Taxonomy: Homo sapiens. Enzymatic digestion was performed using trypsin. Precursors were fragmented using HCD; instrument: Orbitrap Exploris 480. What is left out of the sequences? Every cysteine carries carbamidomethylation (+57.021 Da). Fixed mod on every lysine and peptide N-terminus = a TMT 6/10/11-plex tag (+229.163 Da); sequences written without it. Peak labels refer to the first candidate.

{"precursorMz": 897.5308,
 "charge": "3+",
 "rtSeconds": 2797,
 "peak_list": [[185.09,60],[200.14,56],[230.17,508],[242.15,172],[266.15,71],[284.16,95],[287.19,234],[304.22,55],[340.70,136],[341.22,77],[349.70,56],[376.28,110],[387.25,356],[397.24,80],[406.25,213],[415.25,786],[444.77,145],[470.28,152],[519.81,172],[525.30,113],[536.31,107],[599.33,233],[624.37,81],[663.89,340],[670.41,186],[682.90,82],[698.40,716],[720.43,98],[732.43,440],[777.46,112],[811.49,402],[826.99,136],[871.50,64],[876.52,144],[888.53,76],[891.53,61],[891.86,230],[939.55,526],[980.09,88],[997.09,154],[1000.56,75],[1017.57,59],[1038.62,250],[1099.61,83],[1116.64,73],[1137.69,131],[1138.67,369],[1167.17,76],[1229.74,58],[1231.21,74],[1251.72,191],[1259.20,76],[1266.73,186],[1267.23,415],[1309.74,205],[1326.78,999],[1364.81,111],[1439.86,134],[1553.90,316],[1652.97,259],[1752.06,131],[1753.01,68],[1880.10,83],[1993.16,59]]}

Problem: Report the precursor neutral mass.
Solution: The value is 2689.571 Da, the product of (m/z − 1.00728) and 3.

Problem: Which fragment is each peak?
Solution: 185.09 internal PS, 230.17 intact tag, 242.15 internal LQ, 266.15 internal PSV-18, 284.16 internal PSV, 287.19 b1, 341.22 internal VLQ, 376.28 y1, 387.25 a2, 397.24 b2-18, 415.25 b2, 444.77 y5^2, 525.30 internal PSVLQ, 536.31 y2, 599.33 b4, 624.37 internal PSVLQV, 663.89 y9^2, 670.41 a5, 698.40 b5, 720.43 y10^2, 732.43 y4, 777.46 y11^2, 811.49 b6, 826.99 y12^2, 871.50 y5-17, 876.52 y13^2, 888.53 y5, 891.53 prec-18^3, 891.86 prec-17^3, 939.55 b7, 980.09 b16^2, 997.09 y15^2, 1017.57 y6, 1038.62 b8, 1099.61 y7-17, 1116.64 y7, 1137.69 b9, 1138.67 y18^2, 1251.72 b10, 1309.74 y9-17, 1326.78 y9, 1364.81 b11, 1439.86 y10, 1553.90 y11, 1652.97 y12, 1752.06 y13, 1880.10 y14

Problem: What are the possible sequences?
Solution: GQPSVLQVVNLPIVERPVCK
Assignment confidence: confident

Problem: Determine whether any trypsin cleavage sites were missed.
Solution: Missed sites: 0.

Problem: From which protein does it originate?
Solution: Prothrombin (F2, P00734), residues 518 to 537.

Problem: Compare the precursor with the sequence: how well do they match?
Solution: The expected m/z is 897.5312, making the error -0.5 ppm.

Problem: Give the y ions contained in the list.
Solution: y1, y2, y4, y5, y6, y7, y9, y10, y11, y12, y13, y14, y15 and y18.